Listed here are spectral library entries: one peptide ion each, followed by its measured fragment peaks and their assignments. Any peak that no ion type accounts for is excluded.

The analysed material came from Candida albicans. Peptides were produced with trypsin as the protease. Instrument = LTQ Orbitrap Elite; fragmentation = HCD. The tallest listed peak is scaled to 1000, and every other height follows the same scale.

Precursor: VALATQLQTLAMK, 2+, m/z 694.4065
101.072 (89) (immonium Q), 104.054 (42) (immonium M),
129.103 (122) (y1-H2O), 130.087 (80) (y1-NH3),
143.119 (417) (a2), 147.114 (220) (y1),
157.135 (223) (internal-AL-CO), 171.114 (1000) (b2),
173.093 (63) (internal-AT), 185.130 (273) (internal-AL),
197.129 (54) (internal-TL-H2O), 212.104 (68) (internal-TQ-H2O),
215.140 (36) (internal-TL), 230.115 (168) (internal-TQ),
242.151 (99) (internal-QL), 256.167 (82) (internal-ALA),
268.166 (46) (internal-LAT-H2O), 278.155 (175) (y2),
283.142 (67) (internal-ATQ-H2O), 284.199 (500) (b3),
286.177 (78) (internal-LAT), 301.153 (56) (internal-ATQ),
325.189 (95) (internal-TQL-H2O), 327.240 (42) (a4),
343.200 (129) (internal-TQL), 349.193 (253) (y3),
355.235 (82) (b4), 370.210 (37) (internal-QLQ),
414.237 (88) (internal-LATQ), 438.274 (57) (b5-H2O),
456.285 (35) (b5), 457.762 (34) (y8-H2O++),
462.278 (123) (y4), 471.260 (58) (internal-TQLQ),
543.809 (74) (y10-H2O++), 563.326 (176) (y5),
566.332 (36) (b6-H2O), 584.340 (32) (b6),
600.348 (46) (y11-H2O++), 674.361 (74) (y6-NH3),
691.385 (189) (y6), 804.470 (346) (y7),
915.504 (89) (y8-NH3), 932.529 (190) (y8),
1033.577 (403) (y9), 1086.602 (64) (y10-H2O),
1104.614 (339) (y10), 1217.704 (73) (y11)
Confidence: very high

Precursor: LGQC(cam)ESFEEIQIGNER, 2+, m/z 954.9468
101.072 (771) (immonium Q), 102.055 (181) (immonium E),
120.081 (521) (immonium F), 133.044 (527) (immonium C(cam)),
171.114 (154) (b2), 175.120 (772) (y1),
299.174 (366) (b3), 371.196 (222) (internal-EIQ),
459.210 (186) (b4), 475.230 (1000) (y4),
588.316 (519) (y5), 699.353 (151) (y6-NH3),
716.376 (927) (y6), 829.457 (374) (y7),
958.501 (548) (y8), 1087.549 (702) (y9),
1234.612 (392) (y10), 1235.605 (452) (y10 iso1),
1321.636 (802) (y11), 1450.665 (372) (y12),
1610.694 (408) (y13)
Confidence: very high